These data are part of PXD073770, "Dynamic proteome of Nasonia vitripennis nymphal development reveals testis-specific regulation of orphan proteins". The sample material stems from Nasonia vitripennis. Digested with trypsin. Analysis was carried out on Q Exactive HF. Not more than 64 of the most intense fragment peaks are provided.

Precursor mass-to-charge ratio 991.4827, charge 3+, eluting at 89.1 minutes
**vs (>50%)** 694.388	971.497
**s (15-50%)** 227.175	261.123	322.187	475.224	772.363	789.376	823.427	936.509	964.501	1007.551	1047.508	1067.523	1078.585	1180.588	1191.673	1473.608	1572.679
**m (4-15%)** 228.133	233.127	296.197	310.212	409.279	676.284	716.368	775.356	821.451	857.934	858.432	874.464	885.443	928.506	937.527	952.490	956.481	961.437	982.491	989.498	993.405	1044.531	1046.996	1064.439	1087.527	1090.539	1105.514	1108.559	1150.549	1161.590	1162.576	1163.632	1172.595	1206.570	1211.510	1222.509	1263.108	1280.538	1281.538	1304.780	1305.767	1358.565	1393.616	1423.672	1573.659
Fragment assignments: 1067.523 (y9) | 322.187 (y2) | 1180.588 (y10) | 952.490 (y8) | 885.443 (b8) | 1162.576 (y10-H2O) | 1423.672 (y12) | 956.481 (b9) | 821.451 (y7) | 1087.527 (b10)
Candidate peptides: {"LKDAQNTNAMLTTFNEIDMSALIDFR": "90%"}
Monoisotopic mass: 2971.4419 Da
Error: -5.3 ppm
Share of listed intensity explained: 14%
Bonds covered: 9 of 25
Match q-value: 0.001
Observed mass: 2971.426 Da
Residues whose order the peaks leave open: L1-N8, L11-F14, N15-E16, S20-D24, F25-R26